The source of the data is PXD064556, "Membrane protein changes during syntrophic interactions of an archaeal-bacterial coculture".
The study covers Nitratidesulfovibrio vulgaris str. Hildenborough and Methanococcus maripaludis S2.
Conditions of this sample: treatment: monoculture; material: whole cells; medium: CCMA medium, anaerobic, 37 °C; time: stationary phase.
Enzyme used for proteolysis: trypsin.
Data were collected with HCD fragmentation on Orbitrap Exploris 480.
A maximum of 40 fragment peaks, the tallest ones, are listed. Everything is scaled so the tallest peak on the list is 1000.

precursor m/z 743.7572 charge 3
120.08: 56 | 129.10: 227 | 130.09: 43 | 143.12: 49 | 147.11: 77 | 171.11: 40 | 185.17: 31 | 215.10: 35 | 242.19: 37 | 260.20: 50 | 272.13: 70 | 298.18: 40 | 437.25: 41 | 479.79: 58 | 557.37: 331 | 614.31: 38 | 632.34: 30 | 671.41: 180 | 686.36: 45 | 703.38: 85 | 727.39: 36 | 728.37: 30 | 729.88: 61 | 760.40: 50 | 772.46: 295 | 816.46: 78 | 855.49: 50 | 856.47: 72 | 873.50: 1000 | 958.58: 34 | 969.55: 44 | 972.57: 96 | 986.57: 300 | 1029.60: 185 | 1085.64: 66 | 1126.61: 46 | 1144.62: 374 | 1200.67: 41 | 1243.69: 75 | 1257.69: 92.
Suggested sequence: IKEFNALGLVDGVTTNPSLIK - 0.99
Elemental formula: C101H169N25O31
Monoisotopic mass: 2228.2416 Da
Precursor mass error: +3.6 ppm
Protein: Probable transaldolase (tal, Q6LXP1)
Organism: Methanococcus maripaludis
Precursor neutral mass: 2228.250 Da
Peak assignments: 120.08 (imm. F) | 129.10 (y1-H2O) | 130.09 (y1-NH3) | 143.12 (int. LG-CO) | 147.11 (y1) | 171.11 (int. LG) | 215.10 (int. VD) | 242.19 (b2) | 260.20 (y2) | 272.13 (int. VDG) | 298.18 (int. PSL) | 557.37 (y5) | 632.34 (b5) | 671.41 (y6) | 686.36 (b6-NH3) | 703.38 (b6) | 772.46 (y7) | 816.46 (b7) | 855.49 (y8-H2O) | 873.50 (y8) | 958.58 (a9) | 969.55 (b9-NH3) | 972.57 (y9) | 986.57 (b9) | 1029.60 (y10) | 1085.64 (b10) | 1126.61 (y11-H2O) | 1144.62 (y11) | 1200.67 (b11) | 1243.69 (y12) | 1257.69 (b12)